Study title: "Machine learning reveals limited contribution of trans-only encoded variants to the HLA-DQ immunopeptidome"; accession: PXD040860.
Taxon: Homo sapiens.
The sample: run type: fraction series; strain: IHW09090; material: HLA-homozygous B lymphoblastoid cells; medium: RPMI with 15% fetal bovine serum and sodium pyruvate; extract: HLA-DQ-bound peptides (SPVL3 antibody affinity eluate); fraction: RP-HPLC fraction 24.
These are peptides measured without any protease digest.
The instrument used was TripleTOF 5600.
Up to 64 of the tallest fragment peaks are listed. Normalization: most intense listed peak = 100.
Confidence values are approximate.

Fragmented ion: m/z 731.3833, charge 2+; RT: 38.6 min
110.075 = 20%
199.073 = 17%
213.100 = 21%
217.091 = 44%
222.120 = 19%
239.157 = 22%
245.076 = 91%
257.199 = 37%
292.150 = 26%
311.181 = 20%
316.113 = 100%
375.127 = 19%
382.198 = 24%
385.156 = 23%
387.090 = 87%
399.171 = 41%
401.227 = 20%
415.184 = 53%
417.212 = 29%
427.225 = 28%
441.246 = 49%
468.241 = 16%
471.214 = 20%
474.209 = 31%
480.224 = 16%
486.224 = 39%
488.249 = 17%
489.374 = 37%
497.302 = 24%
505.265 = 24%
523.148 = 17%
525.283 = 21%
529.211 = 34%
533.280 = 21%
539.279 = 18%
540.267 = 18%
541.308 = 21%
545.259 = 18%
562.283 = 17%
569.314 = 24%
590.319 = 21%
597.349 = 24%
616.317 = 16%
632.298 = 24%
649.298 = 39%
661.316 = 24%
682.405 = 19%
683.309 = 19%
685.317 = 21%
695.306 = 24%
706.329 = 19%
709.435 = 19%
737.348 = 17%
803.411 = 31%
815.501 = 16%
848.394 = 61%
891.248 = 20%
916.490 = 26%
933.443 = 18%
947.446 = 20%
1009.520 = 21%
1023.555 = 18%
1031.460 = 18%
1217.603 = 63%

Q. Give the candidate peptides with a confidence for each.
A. DEAVAYGAAVQAAIL
P(correct): 99%

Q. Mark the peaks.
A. b2 (245.076) | b3 (316.113) | b4 (415.184) | b5 (486.224) | b9 (848.394) | b10 (947.446) | b13 (1217.603) | y6-NH3 (597.349)